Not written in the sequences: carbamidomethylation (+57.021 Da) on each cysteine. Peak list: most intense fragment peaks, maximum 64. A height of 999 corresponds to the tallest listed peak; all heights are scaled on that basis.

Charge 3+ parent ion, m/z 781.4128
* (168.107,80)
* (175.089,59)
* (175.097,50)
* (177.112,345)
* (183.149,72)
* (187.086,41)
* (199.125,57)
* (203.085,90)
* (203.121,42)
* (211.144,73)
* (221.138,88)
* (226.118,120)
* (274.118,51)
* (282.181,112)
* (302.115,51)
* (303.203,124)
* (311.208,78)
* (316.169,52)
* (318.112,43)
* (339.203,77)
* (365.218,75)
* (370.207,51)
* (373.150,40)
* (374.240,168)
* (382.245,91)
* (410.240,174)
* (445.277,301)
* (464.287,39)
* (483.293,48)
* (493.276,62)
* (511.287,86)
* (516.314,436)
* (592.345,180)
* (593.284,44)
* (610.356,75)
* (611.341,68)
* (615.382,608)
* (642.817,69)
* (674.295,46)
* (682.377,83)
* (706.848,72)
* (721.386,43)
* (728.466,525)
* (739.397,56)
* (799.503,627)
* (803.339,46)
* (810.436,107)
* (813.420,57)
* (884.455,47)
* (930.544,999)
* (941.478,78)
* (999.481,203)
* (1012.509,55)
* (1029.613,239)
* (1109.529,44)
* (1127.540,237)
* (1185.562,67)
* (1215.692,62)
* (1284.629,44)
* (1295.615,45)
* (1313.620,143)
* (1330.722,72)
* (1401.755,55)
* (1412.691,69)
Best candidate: GAPLATVEAMADWVMALVAAAGVK - 99%
Modified residues: none
Theoretical neutral mass: 2341.2174 Da
Mass error: -0.4 ppm
Matched intensity: 81%
Cleavages seen: 19 of 23
Protein match: Alpha/beta hydrolase (H16_A1312, Q0KC19)
Organism: Cupriavidus necator
Explained peaks: y10+ = 930.54; y9+ = 799.50; y7+ = 615.38; y8+ = 728.47; y6+ = 516.31; y5+ = 445.28; y11+ = 1029.61; b12+ = 1127.54; b7-H2O+ = 592.35; b5+ = 410.24; y4+ = 374.24; b13+ = 1313.62; y3+ = 303.20; b3+ = 226.12; int APL = 282.18; b9+ = 810.44; a5+ = 382.25; int AM = 203.09; b6+ = 511.29; b10+ = 941.48; a4+ = 311.21; b4+ = 339.20; b7+ = 610.36; int PL = 211.14; int PL-CO = 183.15; y13+ = 1330.72; b14+ = 1412.69; int PLATVE = 611.34; y12+ = 1215.69; b6-H2O+ = 493.28; int AM-CO = 175.09; b8+ = 739.40; b11+ = 1012.51; y14+ = 1401.76; int MAL = 316.17; int DW = 302.12; int DW-CO = 274.12; a6+ = 483.29; b13-H2O+ = 1295.62; b12-H2O+ = 1109.53; int MAD = 318.11; b8-H2O+ = 721.39; int ADW = 373.15

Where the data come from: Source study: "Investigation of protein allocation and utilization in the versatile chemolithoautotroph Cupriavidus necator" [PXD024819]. Sample origin: Cupriavidus necator H16. Conditions of this sample: strain: H16 (DSM 428); genome: GCA_000009285.2; material: whole cells; setting: chemostat steady state; medium: minimal medium, ammonium limitation (fructose carbon source); dilution rate: 0.20 per hour. The enzyme used for digestion was trypsin. Setup: Q Exactive HF, HCD.